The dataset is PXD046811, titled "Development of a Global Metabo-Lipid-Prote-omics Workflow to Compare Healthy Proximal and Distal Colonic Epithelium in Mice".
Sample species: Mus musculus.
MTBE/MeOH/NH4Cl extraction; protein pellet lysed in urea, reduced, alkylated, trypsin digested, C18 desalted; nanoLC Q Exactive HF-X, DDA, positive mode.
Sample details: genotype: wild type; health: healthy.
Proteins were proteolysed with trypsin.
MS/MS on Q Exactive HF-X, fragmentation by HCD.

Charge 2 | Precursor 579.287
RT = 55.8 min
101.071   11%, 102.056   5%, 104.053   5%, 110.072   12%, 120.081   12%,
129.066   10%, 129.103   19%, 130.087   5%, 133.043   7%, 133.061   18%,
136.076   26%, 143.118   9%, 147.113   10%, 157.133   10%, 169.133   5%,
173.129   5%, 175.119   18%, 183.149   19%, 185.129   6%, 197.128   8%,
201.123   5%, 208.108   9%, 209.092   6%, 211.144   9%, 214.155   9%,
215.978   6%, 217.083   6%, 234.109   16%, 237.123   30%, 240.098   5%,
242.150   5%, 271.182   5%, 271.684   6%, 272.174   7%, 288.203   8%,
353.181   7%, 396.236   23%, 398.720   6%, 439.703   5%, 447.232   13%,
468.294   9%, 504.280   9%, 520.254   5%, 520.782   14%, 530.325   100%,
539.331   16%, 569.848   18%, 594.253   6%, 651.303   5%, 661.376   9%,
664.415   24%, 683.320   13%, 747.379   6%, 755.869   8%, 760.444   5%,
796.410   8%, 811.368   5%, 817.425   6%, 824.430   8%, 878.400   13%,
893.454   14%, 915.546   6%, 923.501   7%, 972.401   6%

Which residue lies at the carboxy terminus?
Lysine (K)

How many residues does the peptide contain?
9 residues.

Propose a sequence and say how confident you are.
TYPLYMNQK (99%)

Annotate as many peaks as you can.
101.071 -> immonium Q | 104.053 -> immonium M | 129.103 -> y1-18 | 130.087 -> y1-17 | 136.076 -> immonium Y | 147.113 -> y1 | 237.123 -> a2 | 447.232 -> y7^2+ | 520.254 -> y4 | 683.320 -> y5 | 796.410 -> y6 | 893.454 -> y7

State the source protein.
N-myc-interactor (Nmi, O35309), residues 222 to 230.

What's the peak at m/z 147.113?
Identity of m/z 147.113: y1 - the last residue (K), charge 1+.

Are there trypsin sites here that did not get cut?
Zero.

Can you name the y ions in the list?
y1, y4, y5, y6 and y7.